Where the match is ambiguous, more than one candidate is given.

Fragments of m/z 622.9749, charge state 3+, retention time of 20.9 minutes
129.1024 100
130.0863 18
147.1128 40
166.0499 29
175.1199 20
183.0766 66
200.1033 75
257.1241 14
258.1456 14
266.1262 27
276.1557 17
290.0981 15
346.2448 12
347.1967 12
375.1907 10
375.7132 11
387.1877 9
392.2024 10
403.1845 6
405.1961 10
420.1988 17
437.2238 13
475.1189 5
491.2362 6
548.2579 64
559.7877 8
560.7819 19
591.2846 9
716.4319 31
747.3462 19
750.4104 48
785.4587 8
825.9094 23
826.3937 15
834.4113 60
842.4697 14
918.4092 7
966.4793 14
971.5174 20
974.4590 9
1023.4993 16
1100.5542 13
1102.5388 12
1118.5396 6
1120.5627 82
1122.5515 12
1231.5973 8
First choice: AQGPQHQPGSEGPSYAKK
How sure: very strong
Modifications: none
Chemical formula: C80H123N25O27
Precursor error: +0.5 ppm
Explained intensity: 67%
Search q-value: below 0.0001
Protein: Mitochondrial import inner membrane translocase subunit TIM50 (Timm50, Q9D880)
Species: Mus musculus
Precursor neutral mass: 1865.903 Da
Residues whose order the peaks leave open: A1-Q2, P4-Q7, S10-E11, P13-Y15, A16-K17
Peak annotations: 147.1128 [y1] | 346.2448 [y3] | 347.1967 [y6²⁺] | 750.4104 [y7] | 375.7132 [y7²⁺] | 966.4793 [y9] | 1023.4993 [y10] | 1120.5627 [y11] | 560.7819 [y11²⁺] | 834.4113 [y16²⁺] | 200.1033 [b2] | 257.1241 [b3] | 747.3462 [b7] | 129.1024 [y1-H2O] | 130.0863 [y1-NH3] | 1102.5388 [y11-H2O] | 1231.5973 [y12-NH3] | 825.9094 [y16-NH3²⁺] | 183.0766 [b2-NH3] | 826.3937 [b8-H2O] | 266.1262 [internal-QH] | 420.1988 [internal-GPQH] | 491.2362 [internal-PQHQ]

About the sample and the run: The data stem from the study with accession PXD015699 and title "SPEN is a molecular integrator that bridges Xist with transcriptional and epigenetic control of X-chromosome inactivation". Organism(s): Mus musculus. Recorded for this sample: material: nuclear extract; extract: GFP-trap immunoprecipitate. Protease used: trypsin. Instrument used: Q Exactive HF-X. Fragmentation used: HCD.